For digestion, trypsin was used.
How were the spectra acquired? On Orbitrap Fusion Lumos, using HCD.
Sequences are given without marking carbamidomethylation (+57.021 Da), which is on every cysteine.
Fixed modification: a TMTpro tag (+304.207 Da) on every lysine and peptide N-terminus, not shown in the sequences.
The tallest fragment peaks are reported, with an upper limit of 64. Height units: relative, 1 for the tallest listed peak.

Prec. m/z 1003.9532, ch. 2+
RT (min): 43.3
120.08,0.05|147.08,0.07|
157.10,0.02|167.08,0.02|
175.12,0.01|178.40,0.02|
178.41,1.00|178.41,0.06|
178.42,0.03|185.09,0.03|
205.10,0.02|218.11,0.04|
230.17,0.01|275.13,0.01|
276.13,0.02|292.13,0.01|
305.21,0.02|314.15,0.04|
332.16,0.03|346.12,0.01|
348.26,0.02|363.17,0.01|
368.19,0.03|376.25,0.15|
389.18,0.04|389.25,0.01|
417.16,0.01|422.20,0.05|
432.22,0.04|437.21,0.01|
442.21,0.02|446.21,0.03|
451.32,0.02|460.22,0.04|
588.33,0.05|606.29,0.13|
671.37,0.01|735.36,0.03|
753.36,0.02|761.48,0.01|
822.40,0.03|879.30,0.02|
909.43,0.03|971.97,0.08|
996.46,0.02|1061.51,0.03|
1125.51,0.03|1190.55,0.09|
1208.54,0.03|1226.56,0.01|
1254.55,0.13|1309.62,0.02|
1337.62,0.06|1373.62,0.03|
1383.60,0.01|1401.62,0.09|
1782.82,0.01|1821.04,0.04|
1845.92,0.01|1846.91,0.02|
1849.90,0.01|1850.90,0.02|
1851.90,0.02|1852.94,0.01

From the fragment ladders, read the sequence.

In neutral form, the 2+ precursor at m/z 1003.9532 has a mass of 2005.892 Da.

y ladder, read from the C-terminal end, beginning with water plus a proton (19.018):
y1 147.08: +128.06 = Q
y2 218.11: +71.03 = A
y3 275.13: +57.02 = G
y4 422.20: +147.07 = F
y6 606.29: +184.09 = tentatively P + S, order unknown
y7 753.36: +147.07 = F
Remaining mass between the last y ion and MH+: 1253.54 = a stretch of undetermined residues

b fragments, read from the N-terminus, starting with one proton (1.007):
b1 376.25: +375.24 = A with the terminal +304.21
b3 588.33: +212.08 = tentatively D + P, order unknown
b4 735.36: +147.03 = M(+15.99)
b5 822.40: +87.04 = S
b6 909.43: +87.03 = S
b7 996.46: +87.03 = S
b8 1125.51: +129.05 = E
b9 1254.55: +129.04 = E
b10 1401.62: +147.07 = F

Reading, N- to C-terminus: A[212.08]M[Oxidation]SSSEEF[184.09]FGAQ (unresolved stretches are given as masses).

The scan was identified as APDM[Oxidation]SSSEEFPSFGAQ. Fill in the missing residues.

PD weighs 212.080, for the gap of 212.08.
PS weighs 184.085, for the gap of 184.09.
Peptide mass: 2005.890 Da (calculated).

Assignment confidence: secure, 99%
Explained peaks: immonium F at 120.08, y1 at 147.08, y2 at 218.11, y3 at 275.13, int. FGA at 276.13, int. SFG at 292.13, cleaved tag at 305.21, int. FPS-H2O at 314.15, int. FPS at 332.16, int. SEE at 346.12, a1 at 348.26, int. SFGA at 363.17, b1 at 376.25, int. PSFG at 389.18, y4 at 422.20, int. PSFGA at 460.22, b3 at 588.33, y6 at 606.29, b4-CH4SO at 671.37, b4 at 735.36, y7 at 753.36, b5 at 822.40, b6 at 909.43, b7 at 996.46, b8-CH4SO at 1061.51, b8 at 1125.51, b9-CH4SO at 1190.55, a9 at 1226.56, b9 at 1254.55, b10-CH4SO at 1337.62, a10 at 1373.62, b10-H2O at 1383.60, b10 at 1401.62